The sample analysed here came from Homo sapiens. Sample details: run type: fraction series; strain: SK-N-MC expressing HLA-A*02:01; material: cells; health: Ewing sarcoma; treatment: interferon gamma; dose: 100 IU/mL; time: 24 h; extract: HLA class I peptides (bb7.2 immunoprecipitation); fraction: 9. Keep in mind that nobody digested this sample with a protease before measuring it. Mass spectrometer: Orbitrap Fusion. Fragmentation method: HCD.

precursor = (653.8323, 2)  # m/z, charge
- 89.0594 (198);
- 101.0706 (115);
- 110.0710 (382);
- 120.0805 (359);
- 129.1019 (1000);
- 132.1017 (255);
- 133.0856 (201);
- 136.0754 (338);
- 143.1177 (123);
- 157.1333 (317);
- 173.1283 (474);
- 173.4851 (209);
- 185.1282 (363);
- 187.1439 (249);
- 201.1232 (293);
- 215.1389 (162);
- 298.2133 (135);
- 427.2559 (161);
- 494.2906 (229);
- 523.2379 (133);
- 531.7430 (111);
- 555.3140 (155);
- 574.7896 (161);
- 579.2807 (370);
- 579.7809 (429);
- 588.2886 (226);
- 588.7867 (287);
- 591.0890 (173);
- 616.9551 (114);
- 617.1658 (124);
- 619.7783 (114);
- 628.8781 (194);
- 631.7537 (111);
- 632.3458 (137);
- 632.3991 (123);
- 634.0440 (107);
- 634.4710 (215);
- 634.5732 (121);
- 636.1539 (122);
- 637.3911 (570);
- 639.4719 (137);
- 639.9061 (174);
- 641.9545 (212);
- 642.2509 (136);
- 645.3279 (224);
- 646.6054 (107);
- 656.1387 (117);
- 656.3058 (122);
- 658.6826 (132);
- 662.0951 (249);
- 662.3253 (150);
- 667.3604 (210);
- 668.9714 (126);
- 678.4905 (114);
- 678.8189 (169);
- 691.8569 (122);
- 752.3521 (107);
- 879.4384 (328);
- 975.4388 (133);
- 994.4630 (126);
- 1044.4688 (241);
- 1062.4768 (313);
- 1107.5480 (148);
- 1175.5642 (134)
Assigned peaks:
y1 +L 132.1017
y7 752.3521
b2 +AL 185.1282
b3 +L 298.2133
b4 +E 427.2559
b5 +Q 555.3140
b9 975.4388
b10 +S 1062.4768
b11 +L 1175.5642
b10-H2O 1044.4688
a2 157.1333
immonium Q 101.0706
Likeliest peptide: ALLEQTGDM[Oxidation]SLL (confident, 99%)
PTMs: oxidation on M9
Formula: C55H95N13O21S
Precursor error: +1.1 ppm
Explained intensity: 18%
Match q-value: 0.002
Species: Homo sapiens
Precursor neutral mass: 1305.650 Da